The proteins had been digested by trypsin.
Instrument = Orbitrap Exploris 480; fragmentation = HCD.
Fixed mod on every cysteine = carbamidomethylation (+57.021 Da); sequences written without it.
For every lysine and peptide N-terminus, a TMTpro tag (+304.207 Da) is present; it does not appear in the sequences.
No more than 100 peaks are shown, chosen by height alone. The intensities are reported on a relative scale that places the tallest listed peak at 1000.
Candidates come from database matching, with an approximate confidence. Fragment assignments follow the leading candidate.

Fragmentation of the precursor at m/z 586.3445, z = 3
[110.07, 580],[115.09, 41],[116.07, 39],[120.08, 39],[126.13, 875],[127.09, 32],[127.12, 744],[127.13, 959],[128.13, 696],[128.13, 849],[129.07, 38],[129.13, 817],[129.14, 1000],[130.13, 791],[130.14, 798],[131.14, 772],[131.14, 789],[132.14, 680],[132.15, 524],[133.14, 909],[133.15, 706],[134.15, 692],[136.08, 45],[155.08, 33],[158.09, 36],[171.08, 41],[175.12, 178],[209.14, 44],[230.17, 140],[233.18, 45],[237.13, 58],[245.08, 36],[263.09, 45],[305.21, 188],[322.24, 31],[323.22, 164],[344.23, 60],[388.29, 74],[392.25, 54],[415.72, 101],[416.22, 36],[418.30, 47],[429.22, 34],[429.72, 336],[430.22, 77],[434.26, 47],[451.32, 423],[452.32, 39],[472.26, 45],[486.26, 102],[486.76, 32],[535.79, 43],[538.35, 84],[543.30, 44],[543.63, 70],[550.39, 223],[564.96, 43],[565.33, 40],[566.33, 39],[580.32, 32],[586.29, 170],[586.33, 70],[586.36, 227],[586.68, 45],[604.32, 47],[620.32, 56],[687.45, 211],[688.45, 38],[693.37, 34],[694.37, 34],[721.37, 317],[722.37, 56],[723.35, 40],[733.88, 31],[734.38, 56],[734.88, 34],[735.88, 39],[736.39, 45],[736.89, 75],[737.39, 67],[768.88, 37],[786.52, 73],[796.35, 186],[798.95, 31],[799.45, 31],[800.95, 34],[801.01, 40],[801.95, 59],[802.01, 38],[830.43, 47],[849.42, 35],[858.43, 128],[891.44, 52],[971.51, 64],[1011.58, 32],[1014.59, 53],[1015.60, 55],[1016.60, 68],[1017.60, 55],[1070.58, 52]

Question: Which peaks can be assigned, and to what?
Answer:
110.07,Imm-H
126.13,reporter ion
127.12,reporter ion
127.13,reporter ion
128.13,reporter ion
128.13,reporter ion
129.13,reporter ion
129.14,reporter ion
130.13,reporter ion
130.14,reporter ion
131.14,reporter ion
131.14,reporter ion
132.14,reporter ion
132.15,reporter ion
133.14,reporter ion
133.15,reporter ion
134.15,reporter ion
209.14,internal-VH-CO
237.13,internal-VH
305.21,tag ion
344.23,y3^2
429.72,b5^2
430.22,b5^2 13C
434.26,b1
451.32,y1
452.32,y1 13C
486.26,b6^2
486.76,b6^2 13C
535.79,b7^2
550.39,y2
604.32,b8^2
687.45,y3
688.45,y3 13C
693.37,a4
721.37,b4
722.37,b4 13C
786.52,y4
830.43,a5
858.43,b5
971.51,b6
1070.58,b7

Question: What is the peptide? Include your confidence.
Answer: {"ETGEHLVHVK": 0.99}